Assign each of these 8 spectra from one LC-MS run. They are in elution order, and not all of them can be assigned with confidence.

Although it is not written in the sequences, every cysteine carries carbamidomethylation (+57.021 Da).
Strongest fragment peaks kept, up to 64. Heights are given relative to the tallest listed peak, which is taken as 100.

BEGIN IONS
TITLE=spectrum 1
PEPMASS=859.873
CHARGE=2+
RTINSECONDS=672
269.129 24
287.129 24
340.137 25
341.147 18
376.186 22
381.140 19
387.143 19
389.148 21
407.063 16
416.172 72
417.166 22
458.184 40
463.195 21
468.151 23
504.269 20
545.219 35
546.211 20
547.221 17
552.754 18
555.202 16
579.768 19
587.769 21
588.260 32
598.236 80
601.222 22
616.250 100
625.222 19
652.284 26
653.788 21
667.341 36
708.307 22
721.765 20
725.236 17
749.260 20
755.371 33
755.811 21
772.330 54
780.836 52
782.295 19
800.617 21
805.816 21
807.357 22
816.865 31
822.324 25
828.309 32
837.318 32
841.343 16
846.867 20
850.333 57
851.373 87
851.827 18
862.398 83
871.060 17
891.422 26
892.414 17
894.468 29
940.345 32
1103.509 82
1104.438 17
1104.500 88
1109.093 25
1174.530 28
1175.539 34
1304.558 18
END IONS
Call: SAQEEAPDHSYESLR (almost certain)
Theoretical neutral mass: 1717.7544 Da
Explained intensity: 45%
Matched peaks: 616.250 -> b6 | 851.373 -> prec-NH3(2+) | 1103.509 -> y9 | 598.236 -> b6-H2O | 416.172 -> b4 | 772.330 -> y13-NH3(2+) | 780.836 -> y13(2+) | 458.184 -> int AQEE | 667.341 -> y5 | 545.219 -> b5 | 1175.539 -> y10+i | 1174.530 -> y10 | 891.422 -> y7 | 652.284 -> y11(2+) | 269.129 -> b3-H2O | 287.129 -> b3 | 708.307 -> y12-NH3(2+) | 807.357 -> y14-H2O(2+) | 587.769 -> y10(2+) | 504.269 -> y4 | 387.143 -> int QEE

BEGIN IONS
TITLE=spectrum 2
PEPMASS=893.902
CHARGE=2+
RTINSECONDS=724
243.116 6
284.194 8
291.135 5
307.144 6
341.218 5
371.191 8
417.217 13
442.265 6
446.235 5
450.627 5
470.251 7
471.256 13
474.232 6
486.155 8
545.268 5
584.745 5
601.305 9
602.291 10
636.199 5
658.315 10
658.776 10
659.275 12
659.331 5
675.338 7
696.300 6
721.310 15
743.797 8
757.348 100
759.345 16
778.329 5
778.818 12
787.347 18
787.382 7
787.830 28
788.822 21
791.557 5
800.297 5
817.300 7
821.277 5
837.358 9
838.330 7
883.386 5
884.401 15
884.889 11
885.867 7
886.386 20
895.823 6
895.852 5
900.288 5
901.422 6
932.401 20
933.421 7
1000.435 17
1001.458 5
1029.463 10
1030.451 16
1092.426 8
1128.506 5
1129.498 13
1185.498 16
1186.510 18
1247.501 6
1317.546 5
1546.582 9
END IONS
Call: LVAGEMGQ(+0.98)NEPDQGGQR (highly likely) / LVAGEMGQN(+0.98)EPDQGGQR (less likely)
Theoretical neutral mass: 1785.7952 Da
Explained intensity: 48%
Matched peaks (first sequence): 757.348 -> y7 | 787.830 -> y15(2+) | 886.386 -> y8 | 1186.510 -> y11 | 1000.435 -> y9 | 1030.451 -> b10 | 417.217 -> y4 | 1129.498 -> y10 | 778.818 -> y15-H2O(2+) | 659.275 -> y12(2+) | 884.889 -> prec-H2O(2+) | 658.315 -> b7 | 601.305 -> b6 | 837.358 -> y16(2+) | 284.194 -> b3 | 743.797 -> y14-NH3(2+) | 901.422 -> b9 | 1317.546 -> y12 | 883.386 -> b9-H2O | 341.218 -> b4 | 584.745 -> y11-H2O(2+)

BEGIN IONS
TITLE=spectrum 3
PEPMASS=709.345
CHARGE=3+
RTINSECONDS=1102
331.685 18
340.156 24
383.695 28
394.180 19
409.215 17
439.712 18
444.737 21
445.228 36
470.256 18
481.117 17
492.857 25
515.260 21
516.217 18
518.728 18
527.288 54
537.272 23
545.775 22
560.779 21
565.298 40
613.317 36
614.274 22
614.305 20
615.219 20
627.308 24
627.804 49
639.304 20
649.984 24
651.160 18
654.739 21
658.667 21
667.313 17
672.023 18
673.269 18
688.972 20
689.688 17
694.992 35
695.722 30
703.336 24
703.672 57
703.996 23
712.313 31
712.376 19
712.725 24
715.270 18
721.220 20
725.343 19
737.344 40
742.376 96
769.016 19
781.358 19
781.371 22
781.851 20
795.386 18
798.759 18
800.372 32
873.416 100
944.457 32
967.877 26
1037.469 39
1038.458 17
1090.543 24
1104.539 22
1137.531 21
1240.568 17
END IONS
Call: QQT(-18.01)PKPPETTYMSQGPTPR (more likely than not)
Matched peaks: 873.416 -> y8 | 742.376 -> y7 | 703.672 -> prec-NH3(3+) | 527.288 -> y5 | 565.298 -> b5 | 800.372 -> b14(2+) | 340.156 -> b3 | 627.308 -> b11(2+) | 703.336 -> prec-H2O(3+) | 1090.543 -> b10 | 537.272 -> b10-NH3(2+) | 545.775 -> b10(2+) | 781.371 -> y14(2+) | 444.737 -> b8(2+) | 1137.531 -> y10 | 725.343 -> y7-NH3 | 331.685 -> b6(2+)

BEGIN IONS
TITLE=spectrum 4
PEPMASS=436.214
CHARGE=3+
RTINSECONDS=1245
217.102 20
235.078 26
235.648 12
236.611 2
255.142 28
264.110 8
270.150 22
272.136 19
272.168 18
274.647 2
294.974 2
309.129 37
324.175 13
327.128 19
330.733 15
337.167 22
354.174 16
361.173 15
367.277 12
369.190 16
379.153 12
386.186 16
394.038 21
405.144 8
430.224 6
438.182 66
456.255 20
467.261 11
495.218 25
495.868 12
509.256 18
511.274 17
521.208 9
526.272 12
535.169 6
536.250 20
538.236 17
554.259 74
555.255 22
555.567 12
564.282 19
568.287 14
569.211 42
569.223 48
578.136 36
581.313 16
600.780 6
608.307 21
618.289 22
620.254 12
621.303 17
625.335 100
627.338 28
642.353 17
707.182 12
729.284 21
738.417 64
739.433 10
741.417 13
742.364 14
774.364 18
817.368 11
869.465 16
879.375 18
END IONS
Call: NHWMLVT(-18.01)GNPR (highly likely)
Theoretical neutral mass: 1305.6401 Da
Explained intensity: 33%
Matched peaks: 625.335 -> y6 | 438.182 -> b3 | 738.417 -> y7 | 569.223 -> b4 | 255.142 -> y2-NH3 | 235.078 -> b2-NH3 | 608.307 -> y6-NH3 | 272.168 -> y2 | 869.465 -> y8 | 354.174 -> int VT(-18.01)GN | 369.190 -> y3-NH3 | 526.272 -> y5

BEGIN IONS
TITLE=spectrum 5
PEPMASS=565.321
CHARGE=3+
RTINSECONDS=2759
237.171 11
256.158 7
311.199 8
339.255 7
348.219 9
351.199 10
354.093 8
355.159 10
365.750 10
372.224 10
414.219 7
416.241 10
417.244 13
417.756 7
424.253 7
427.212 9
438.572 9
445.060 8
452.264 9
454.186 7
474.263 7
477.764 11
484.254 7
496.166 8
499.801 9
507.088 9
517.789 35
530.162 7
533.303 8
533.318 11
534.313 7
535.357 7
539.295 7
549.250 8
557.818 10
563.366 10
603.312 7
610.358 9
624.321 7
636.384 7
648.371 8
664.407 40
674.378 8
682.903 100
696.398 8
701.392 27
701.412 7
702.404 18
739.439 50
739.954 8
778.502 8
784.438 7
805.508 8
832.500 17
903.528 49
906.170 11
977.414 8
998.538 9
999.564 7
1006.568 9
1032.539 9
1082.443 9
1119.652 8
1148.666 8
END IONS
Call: SELPIRPVTPAAMLAK (highly likely)
Theoretical neutral mass: 1692.9597 Da
Explained intensity: 34%
Matched peaks: 682.903 -> y13(2+) | 739.439 -> y14(2+) | 664.407 -> int PIRPVT | 701.392 -> y7 | 351.199 -> y7(2+) | 427.212 -> b4 | 674.378 -> y13-NH3(2+) | 696.398 -> b6 | 533.303 -> y5 | 484.254 -> int PAAML | 784.438 -> y8-H2O

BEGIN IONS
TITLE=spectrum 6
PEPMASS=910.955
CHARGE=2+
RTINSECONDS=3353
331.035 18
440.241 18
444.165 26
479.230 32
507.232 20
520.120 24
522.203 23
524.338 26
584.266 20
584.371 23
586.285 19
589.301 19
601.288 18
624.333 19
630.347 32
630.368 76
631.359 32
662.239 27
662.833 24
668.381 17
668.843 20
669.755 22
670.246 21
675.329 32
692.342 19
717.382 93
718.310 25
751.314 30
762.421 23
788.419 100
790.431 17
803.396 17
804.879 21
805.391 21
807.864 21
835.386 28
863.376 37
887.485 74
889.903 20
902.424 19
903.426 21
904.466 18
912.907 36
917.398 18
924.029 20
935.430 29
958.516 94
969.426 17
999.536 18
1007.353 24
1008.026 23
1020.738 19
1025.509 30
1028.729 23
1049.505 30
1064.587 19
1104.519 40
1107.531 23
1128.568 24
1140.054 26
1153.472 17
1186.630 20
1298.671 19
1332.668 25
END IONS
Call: MFEVQDLAVASPATVSR (highly likely)
Theoretical neutral mass: 1819.9138 Da
Explained intensity: 32%
Matched peaks: 788.419 -> y8 | 958.516 -> y10 | 717.382 -> y7 | 887.485 -> y9 | 1104.519 -> b10 | 863.376 -> b7 | 479.230 -> a4 | 630.347 -> y6 | 507.232 -> b4 | 1186.630 -> y12 | 902.424 -> prec-NH3(2+) | 917.398 -> b8-NH3

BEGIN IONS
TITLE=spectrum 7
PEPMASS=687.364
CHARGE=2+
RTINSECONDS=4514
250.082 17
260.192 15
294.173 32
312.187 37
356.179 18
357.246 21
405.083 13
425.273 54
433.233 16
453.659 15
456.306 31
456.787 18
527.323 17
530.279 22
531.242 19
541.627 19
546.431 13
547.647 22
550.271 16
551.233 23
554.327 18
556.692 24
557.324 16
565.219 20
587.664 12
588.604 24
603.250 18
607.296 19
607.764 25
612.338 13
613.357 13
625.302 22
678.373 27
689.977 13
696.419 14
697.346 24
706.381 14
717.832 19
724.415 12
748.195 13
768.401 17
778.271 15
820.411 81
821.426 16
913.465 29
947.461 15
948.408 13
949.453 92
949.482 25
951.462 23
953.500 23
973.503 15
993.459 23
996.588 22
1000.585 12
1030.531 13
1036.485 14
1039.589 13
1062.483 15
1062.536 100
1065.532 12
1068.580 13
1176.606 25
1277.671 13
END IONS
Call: PTLLEGLTELCK (more likely than not)
Matched peaks: 1062.536 -> y9 | 949.453 -> y8 | 820.411 -> y7 | 425.273 -> b4 | 312.187 -> b3 | 294.173 -> b3-H2O | 696.419 -> a7 | 724.415 -> b7

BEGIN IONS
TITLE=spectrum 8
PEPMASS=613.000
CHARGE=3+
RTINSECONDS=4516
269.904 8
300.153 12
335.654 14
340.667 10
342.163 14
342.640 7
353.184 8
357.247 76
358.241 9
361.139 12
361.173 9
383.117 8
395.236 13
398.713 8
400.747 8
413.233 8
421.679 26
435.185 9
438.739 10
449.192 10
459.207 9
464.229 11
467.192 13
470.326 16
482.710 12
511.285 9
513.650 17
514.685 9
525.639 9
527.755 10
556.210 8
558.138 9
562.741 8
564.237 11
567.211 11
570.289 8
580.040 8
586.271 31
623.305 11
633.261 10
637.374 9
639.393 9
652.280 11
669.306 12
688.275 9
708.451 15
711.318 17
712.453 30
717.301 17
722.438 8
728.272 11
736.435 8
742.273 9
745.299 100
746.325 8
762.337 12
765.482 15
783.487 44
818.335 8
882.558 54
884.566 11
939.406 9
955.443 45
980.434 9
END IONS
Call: GANHSFMPIVAELIPLK (almost certain)
Theoretical neutral mass: 1835.9968 Da
Explained intensity: 49%
Matched peaks: 745.299 -> b7 | 357.247 -> y3 | 882.558 -> y8 | 955.443 -> b9 | 783.487 -> y7 | 712.453 -> y6 | 421.679 -> b8(2+) | 717.301 -> a7 | 470.326 -> y4 | 765.482 -> y7-H2O | 467.192 -> b5 | 300.153 -> int VAE | 728.272 -> b7-NH3 | 449.192 -> b5-H2O | 527.755 -> b10(2+) | 413.233 -> int IVAE

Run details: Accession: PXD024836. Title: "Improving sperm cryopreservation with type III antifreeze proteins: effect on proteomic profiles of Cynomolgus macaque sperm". Conditions of this sample: organism: Macaca fascicularis; material: sperm. Protein cleavage by trypsin. Spectra from timsTOF Pro.